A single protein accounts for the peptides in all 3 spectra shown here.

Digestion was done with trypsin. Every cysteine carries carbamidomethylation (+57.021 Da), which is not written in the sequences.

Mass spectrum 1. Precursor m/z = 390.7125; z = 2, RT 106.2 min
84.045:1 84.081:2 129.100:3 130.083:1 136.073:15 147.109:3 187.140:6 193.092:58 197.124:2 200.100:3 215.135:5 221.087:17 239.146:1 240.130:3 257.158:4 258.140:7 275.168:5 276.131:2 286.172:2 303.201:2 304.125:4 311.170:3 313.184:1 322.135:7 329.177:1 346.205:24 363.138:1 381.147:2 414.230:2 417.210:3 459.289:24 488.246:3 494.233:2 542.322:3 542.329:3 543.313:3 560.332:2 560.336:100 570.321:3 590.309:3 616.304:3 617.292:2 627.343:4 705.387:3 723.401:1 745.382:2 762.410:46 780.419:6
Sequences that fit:
1) GYTLAQK - high
Peak assignments: 147.109 y1 +K | 275.168 y2 +Q | 346.205 y3 +A | 459.289 y4 +L | 560.336 y5 +T | 723.401 y6 +Y | 221.087 b2 +GY | 322.135 b3 +T | 129.100 y1-H2O | 130.083 y1-NH3 | 257.158 y2-H2O | 258.140 y2-NH3 | 329.177 y3-NH3 | 542.329 y5-H2O | 543.313 y5-NH3 | 705.387 y6-H2O | 304.125 b3-H2O | 417.210 b4-H2O | 488.246 b5-H2O | 616.304 b6-H2O | 617.292 b6-NH3 | 193.092 a2 | 780.419 precursor | 200.100 internal AQ | 215.135 internal TL | 286.172 internal TLA | 313.184 internal LAQ | 414.230 internal TLAQ | 84.045 immonium Q-NH3 | 84.081 immonium K-NH3 | 136.073 immonium Y

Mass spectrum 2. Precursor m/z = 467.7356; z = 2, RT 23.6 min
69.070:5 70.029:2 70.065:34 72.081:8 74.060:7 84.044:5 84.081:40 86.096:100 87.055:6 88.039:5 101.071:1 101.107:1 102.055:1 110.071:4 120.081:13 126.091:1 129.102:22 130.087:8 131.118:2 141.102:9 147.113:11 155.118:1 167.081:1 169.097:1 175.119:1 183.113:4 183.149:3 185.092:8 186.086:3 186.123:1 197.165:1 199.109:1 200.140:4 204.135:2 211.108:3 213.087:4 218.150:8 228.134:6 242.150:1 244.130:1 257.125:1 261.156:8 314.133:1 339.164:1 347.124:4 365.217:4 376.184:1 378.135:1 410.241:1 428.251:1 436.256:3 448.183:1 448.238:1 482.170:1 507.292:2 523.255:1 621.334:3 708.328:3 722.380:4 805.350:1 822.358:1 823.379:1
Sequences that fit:
1) DPTNAAFAK - high
Peak assignments: 147.113 y1 +K | 218.150 y2 +A | 365.217 y3 +F | 436.256 y4 +A | 507.292 y5 +A | 621.334 y6 +N | 722.380 y7 +T | 213.087 b2 +DP | 314.133 b3 +T | 129.102 y1-H2O | 130.087 y1-NH3 | 200.140 y2-H2O | 88.039 a1 | 185.092 a2 | 257.125 internal NAA | 70.065 immonium P | 74.060 immonium T | 84.081 immonium K-NH3 | 87.055 immonium N | 101.107 immonium K | 120.081 immonium F

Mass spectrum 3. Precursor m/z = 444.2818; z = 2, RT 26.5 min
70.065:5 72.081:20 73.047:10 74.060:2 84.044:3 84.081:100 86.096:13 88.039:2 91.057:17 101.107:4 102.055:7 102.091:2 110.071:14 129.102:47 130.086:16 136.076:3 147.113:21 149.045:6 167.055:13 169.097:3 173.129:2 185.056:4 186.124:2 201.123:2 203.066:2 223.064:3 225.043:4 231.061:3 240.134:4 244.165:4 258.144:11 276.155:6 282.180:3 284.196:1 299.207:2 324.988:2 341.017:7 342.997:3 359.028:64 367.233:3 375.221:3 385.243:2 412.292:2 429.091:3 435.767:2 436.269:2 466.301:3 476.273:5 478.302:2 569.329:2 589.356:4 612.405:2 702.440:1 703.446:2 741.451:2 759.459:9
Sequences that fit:
1) KGLLTVEK - high
Peak assignments: 147.113 y1 +K | 276.155 y2 +E | 375.221 y3 +V | 476.273 y4 +T | 589.356 y5 +L | 702.440 y6 +L | 759.459 y7 +G | 186.124 b2 +KG | 299.207 b3 +L | 412.292 b4 +L | 612.405 b6 +TV | 741.451 b7 +E | 129.102 y1-H2O | 130.086 y1-NH3 | 258.144 y2-H2O | 169.097 b2-NH3 | 282.180 b3-NH3 | 101.107 a1 | 435.767 precursor-NH3²⁺ | 284.196 internal GLL | 385.243 internal GLLT | 72.081 immonium V | 74.060 immonium T | 84.044 immonium E-H2O | 84.081 immonium K-NH3 | 86.096 immonium L/I | 102.055 immonium E | 436.269 precursor-NH3²⁺ iso1

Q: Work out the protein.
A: Aconitate hydratase B (acnB, P56418, Helicobacter pylori).

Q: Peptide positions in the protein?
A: DPTNAAFAK (40-48), GYTLAQK (372-378), KGLLTVEK (551-558).

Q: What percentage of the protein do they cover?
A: 24 of 852 residues covered (3%).